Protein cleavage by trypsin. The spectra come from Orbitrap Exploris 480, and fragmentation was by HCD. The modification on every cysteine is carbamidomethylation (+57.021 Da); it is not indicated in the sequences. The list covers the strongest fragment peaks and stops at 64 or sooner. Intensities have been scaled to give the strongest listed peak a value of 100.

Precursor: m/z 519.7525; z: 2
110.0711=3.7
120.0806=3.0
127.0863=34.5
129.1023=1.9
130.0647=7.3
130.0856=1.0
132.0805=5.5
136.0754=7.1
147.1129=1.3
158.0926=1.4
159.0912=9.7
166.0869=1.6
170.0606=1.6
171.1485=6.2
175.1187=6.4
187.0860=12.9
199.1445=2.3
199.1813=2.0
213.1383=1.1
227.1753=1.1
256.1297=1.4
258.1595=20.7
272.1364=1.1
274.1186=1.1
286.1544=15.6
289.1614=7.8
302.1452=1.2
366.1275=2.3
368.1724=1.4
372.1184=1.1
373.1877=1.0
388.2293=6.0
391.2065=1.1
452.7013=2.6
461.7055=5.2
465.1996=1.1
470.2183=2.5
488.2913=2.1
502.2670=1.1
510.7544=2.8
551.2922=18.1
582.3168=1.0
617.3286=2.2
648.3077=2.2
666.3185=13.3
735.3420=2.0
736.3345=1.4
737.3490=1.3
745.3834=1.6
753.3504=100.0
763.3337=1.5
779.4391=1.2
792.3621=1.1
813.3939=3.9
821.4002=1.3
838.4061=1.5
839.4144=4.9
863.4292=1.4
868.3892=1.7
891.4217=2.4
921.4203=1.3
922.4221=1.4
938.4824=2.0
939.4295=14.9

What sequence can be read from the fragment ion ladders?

With m/z 519.7525 and charge 2+, the precursor has a neutral mass of 1037.490 Da.

From the C-terminus, the y series, with water plus one proton (19.018) as its origin:
y1 175.1187: +156.1009 = R
y(n) 289.1614: +114.0427 = a gap consistent with N, or G + G
y(n) 388.2293: +99.0679 = V
y(n) 551.2922: +163.0629 = Y
y(n) 666.3185: +115.0263 = D
y(n) 753.3504: +87.0319 = S
y(n) 939.4295: +186.0791 = W
MH+ minus the last y ion: 99.07 = V

b series, read from the N-terminus, beginning at a proton (1.007):
b2 286.1544: +285.1471 = a gap, perhaps E + R, or V + W
b3 373.1877: +87.0333 = S

Partial sequence: VWSDYV[114.0427 Da]R.

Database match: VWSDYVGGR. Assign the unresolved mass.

114.0427 = GG (calculated 114.043)
The peptide's calculated mass is 1037.493 Da.

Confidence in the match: 0.99
Fragment matches:
175.1187 y1
289.1614 y3
388.2293 y4
551.2922 y5
666.3185 y6
753.3504 y7
939.4295 y8
470.2183 y8++
286.1544 b2
373.1877 b3
158.0926 y1-NH3
272.1364 y3-NH3
648.3077 y6-H2O
735.3420 y7-H2O
368.1724 y7-H2O++
921.4203 y8-H2O
461.7055 y8-NH3++
258.1595 a2
274.1186 internal WS
366.1275 internal SDY
465.1996 internal SDYV
136.0754 immonium Y
159.0912 immonium W
922.4221 y8-H2O M+1